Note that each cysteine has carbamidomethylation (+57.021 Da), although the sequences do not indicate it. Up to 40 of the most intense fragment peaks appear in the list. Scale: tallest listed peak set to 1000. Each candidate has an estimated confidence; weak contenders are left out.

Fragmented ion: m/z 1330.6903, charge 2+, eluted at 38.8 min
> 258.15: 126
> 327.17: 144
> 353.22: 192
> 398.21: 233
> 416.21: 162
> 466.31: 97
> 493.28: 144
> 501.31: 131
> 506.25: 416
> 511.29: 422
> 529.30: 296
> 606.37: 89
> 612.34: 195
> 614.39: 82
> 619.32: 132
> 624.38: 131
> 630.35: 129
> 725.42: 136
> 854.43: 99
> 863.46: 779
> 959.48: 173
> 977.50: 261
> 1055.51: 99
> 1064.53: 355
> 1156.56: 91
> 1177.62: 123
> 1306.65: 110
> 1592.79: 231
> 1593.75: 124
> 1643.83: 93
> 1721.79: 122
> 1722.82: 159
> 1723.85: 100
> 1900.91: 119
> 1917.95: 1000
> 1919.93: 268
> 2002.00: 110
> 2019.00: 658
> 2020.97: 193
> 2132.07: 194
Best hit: GTSVALITPVEGTQEISNPFITEEK
How sure: 99%
Mods: none | Molecular formula: C117H190N28O42 | Calculated mass: 2659.3592 Da | Error: +2.6 ppm | Intensity explained: 71% | Cleavages seen: 11 of 24 | Order not fixed by the main ion series: G1-A5, P9-E11, G12-Q14, P19-I21, T22-K25
Fragment assignments: {"258.15": "y2-H2O", "327.17": "b4-H2O", "398.21": "b5-H2O", "416.21": "b5", "501.31": "a6", "506.25": "y4", "511.29": "b6-H2O", "529.30": "b6", "624.38": "b7-H2O", "725.42": "b8-H2O", "863.46": "y7", "959.48": "y17++", "977.50": "y8", "1064.53": "y9", "1177.62": "y10", "1306.65": "y11", "1592.79": "y14", "1900.91": "y17-NH3", "1917.95": "y17", "2019.00": "y18", "2132.07": "y19"}

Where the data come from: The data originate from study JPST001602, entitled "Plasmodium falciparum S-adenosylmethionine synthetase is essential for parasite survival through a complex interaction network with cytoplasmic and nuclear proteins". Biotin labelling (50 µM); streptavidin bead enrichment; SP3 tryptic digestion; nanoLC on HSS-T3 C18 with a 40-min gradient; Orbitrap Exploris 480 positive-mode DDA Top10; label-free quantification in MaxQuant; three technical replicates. Experimental condition: organism: Plasmodium falciparum; strain: NF54; extract: streptavidin pull-down of biotinylated proteins; method: nanoLC-MS/MS Orbitrap Exploris 480 DDA positive mode. Proteolysis: trypsin. Fragmentation was done with HCD.